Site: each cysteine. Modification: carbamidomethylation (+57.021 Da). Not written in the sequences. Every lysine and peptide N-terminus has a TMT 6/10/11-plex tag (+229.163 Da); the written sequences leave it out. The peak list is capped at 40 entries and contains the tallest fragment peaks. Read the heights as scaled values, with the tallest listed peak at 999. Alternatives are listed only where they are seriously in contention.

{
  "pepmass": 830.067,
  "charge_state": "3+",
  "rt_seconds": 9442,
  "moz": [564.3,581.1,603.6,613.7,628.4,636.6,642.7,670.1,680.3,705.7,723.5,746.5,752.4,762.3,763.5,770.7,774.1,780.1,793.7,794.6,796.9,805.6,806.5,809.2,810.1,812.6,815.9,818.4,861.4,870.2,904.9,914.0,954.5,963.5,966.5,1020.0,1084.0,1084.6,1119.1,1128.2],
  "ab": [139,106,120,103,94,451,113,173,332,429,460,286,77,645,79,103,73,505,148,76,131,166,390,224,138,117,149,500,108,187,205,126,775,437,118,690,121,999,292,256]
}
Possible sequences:
1. HGAEHYWDLALSESVLESTD	90%
Formula: C107[13C]4H163N26[15N]O38
Intensity explained: 38%
Bond coverage: 9 of 19
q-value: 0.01
From protein: U4/U6 small nuclear ribonucleoprotein Prp3 (PRPF3, O43395)
Location: 664-683
Organism: Homo sapiens
Residues the ladder does not order: H1-L9, S14-V15, T19-D20
Matched peaks: y5 = 564.3; b9++ = 670.1; b16+++ = 680.3; b10++ = 705.7; b17+++ = 723.5; b18+++ = 752.4; b11++ = 762.3; y14-H2O++ = 774.1; b12++ = 805.6; b13++ = 870.2; b15++ = 963.5; y9 = 966.5; b16++ = 1020.0; b17++ = 1084.0

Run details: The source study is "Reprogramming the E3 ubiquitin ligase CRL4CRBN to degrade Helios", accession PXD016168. Sample origin: Homo sapiens. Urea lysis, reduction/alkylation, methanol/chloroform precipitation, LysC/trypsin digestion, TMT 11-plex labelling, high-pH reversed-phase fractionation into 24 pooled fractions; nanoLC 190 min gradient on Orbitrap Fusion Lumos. Conditions of this sample: run type: fraction series; strain: Jurkat; material: cells; health: T-cell acute lymphoblastic leukemia cell line; time: 4 hours; tmt channels: vehicle (DMSO) x3, ALV1 1 µM, ALV2 1 µM; fraction: 17. The enzyme used for digestion was trypsin. Spectra were recorded on Orbitrap Fusion Lumos using CID fragmentation. Fragment tolerance: 0.5 m/z.